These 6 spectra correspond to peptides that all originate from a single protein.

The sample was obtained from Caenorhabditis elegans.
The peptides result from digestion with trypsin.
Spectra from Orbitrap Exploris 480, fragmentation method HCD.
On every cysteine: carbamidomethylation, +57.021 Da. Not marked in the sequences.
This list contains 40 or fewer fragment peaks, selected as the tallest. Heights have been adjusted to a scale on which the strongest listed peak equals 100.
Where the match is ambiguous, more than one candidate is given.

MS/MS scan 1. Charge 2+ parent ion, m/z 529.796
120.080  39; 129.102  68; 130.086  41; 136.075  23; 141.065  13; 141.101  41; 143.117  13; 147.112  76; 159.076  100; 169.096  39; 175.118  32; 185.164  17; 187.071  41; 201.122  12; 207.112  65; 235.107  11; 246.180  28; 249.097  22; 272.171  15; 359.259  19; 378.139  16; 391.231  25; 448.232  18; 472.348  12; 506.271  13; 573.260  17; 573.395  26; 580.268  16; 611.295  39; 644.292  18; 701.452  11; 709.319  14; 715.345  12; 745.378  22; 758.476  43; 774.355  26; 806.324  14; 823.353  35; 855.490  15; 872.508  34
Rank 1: DANGQTLLVK
How sure: very strong
Peak labels:
mz,ion
147.112,y1+
246.180,y2+
359.259,y3+
472.348,y4+
573.395,y5+
701.452,y6+
758.476,y7+
872.508,y8+
187.071,b2+
129.102,y1-H2O+
130.086,y1-NH3+
855.490,y8-NH3+
159.076,a2+

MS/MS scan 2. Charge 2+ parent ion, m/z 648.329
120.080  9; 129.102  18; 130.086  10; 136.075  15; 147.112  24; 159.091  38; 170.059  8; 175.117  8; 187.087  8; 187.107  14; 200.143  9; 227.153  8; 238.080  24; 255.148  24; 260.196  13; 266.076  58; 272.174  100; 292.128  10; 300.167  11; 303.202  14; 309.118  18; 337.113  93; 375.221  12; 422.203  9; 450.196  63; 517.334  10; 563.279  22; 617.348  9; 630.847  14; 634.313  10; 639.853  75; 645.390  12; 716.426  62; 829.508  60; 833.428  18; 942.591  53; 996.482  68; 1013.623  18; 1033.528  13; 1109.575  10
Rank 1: WIYTDEIDLK
How sure: very strong
Peak labels:
mz,ion
147.112,y1+
260.196,y2+
375.221,y3+
617.348,y5+
833.428,y7+
996.482,y8+
1109.575,y9+
300.167,b2+
129.102,y1-H2O+
130.086,y1-NH3+
272.174,a2+
136.075,imm. Y
159.091,imm. W

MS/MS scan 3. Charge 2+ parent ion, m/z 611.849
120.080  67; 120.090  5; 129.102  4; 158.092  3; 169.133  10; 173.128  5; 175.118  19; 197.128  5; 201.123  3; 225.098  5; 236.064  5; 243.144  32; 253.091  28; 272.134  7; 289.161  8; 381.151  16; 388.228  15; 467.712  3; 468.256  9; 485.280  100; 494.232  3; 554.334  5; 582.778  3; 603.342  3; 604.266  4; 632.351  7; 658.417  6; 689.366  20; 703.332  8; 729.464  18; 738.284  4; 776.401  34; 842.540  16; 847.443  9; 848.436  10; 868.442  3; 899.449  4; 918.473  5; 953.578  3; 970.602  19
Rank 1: DHQIASLIVAR
How sure: very strong
Peak labels:
mz,ion
175.118,y1+
658.417,y6+
729.464,y7+
842.540,y8+
970.602,y9+
554.334,y10++
253.091,b2+
381.151,b3+
494.232,b4+
158.092,y1-NH3+
953.578,y9-NH3+
225.098,a2+
603.342,precursor-NH3++

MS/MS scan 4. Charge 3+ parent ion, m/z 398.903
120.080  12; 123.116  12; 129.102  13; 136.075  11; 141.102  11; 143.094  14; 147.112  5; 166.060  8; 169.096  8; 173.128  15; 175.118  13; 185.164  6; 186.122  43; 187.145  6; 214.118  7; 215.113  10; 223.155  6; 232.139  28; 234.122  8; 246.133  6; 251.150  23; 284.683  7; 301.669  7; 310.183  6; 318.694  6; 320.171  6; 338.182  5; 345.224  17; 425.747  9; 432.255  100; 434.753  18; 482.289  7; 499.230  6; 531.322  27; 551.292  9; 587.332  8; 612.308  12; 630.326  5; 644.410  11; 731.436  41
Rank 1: NVLHSIVSIGR
How sure: very strong
Peak labels:
mz,ion
175.118,y1+
232.139,y2+
345.224,y3+
432.255,y4+
531.322,y5+
644.410,y6+
731.436,y7+
434.753,y8++
214.118,b2+
551.292,b5+
425.747,b8++
482.289,b9++
215.113,y2-NH3+
186.122,a2+
223.155,LH-CO internal
251.150,LH internal
320.171,LHS-H2O internal
338.182,LHS internal

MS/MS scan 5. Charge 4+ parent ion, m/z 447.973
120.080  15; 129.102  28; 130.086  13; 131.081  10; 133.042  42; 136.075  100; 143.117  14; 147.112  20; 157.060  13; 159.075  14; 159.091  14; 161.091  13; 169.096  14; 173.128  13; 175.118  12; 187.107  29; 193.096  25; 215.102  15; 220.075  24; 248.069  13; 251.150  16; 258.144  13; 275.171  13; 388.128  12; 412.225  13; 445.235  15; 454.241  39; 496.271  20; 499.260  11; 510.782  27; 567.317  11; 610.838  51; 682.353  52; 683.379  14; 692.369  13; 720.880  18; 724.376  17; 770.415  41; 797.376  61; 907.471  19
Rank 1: CSTGYSLLHSALSHQK
How sure: very strong
Peak labels:
mz,ion
147.112,y1+
275.171,y2+
412.225,y3+
499.260,y4+
683.379,y6+
770.415,y7+
907.471,y8+
454.241,y8++
510.782,y9++
567.317,y10++
610.838,y11++
692.369,y12++
720.880,y13++
248.069,b2+
129.102,y1-H2O+
130.086,y1-NH3+
258.144,y2-NH3+
445.235,y8-H2O++
388.128,b4-H2O+
133.042,a1+
220.075,a2+
131.081,TG-CO internal
159.075,TG internal
251.150,LH internal
136.075,imm. Y

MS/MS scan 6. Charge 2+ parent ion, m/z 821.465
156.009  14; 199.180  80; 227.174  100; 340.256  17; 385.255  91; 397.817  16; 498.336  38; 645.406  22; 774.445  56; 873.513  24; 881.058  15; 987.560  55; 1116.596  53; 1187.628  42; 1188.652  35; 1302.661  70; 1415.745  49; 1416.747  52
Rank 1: ILLDAENVEFIPIR
How sure: very strong
Peak labels:
mz,ion
385.255,y3+
498.336,y4+
645.406,y5+
774.445,y6+
873.513,y7+
987.560,y8+
1116.596,y9+
1187.628,y10+
1302.661,y11+
1415.745,y12+
227.174,b2+
340.256,b3+
199.180,a2+
1416.747,y12+ 13C

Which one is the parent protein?
ANK_REP_REGION domain-containing protein (CELE_F22G12.4, O45398).

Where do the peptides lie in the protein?
WIYTDEIDLK (120-129), NVLHSIVSIGR (220-230), DANGQTLLVK (529-538), CSTGYSLLHSALSHQK (596-611), ILLDAENVEFIPIR (739-752), DHQIASLIVAR (768-778).

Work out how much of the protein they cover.
The peptides include 72 of the 1107 residues of the protein (7%).